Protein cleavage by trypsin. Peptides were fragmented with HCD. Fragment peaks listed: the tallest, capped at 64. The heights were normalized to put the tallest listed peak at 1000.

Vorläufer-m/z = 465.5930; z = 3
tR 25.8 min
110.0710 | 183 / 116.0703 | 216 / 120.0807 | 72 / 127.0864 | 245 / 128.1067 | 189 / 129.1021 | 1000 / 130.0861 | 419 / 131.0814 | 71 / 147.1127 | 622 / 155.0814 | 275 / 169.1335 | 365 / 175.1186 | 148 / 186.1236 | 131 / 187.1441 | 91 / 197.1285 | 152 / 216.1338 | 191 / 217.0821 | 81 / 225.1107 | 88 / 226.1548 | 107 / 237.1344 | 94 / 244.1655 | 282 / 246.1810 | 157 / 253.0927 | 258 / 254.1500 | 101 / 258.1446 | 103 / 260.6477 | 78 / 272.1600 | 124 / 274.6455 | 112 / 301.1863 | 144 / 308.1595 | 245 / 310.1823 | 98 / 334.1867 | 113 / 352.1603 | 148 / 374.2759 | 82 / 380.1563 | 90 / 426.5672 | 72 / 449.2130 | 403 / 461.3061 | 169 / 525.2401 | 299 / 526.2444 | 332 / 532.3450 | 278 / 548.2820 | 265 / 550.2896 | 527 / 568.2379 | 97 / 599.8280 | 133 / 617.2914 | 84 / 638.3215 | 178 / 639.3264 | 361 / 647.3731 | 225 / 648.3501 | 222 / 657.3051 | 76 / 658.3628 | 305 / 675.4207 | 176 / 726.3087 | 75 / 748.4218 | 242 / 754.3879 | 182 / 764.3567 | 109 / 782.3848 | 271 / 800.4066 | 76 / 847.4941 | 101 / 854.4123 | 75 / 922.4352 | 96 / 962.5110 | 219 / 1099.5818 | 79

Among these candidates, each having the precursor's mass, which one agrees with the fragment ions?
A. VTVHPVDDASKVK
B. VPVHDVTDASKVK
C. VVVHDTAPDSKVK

VPVHDVTDASKVK, labeled B.

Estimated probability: 99%
Explained peaks: {"imm(H)": 110.0710, "y1-H2O": 129.1021, "y1-NH3": 130.0861, "y1": 147.1127, "a2": 169.1335, "b2": 197.1285, "y2": 246.1810, "b5++": 274.6455, "int PVH": 334.1867, "int VHD": 352.1603, "y3": 374.2759, "int PVHD": 449.2130, "y4": 461.3061, "y5": 532.3450, "b5": 548.2820, "y10++": 550.2896, "y11++": 599.8280, "y6": 647.3731, "y12++": 648.3501, "y7": 748.4218, "y8": 847.4941, "y9": 962.5110, "y10": 1099.5818}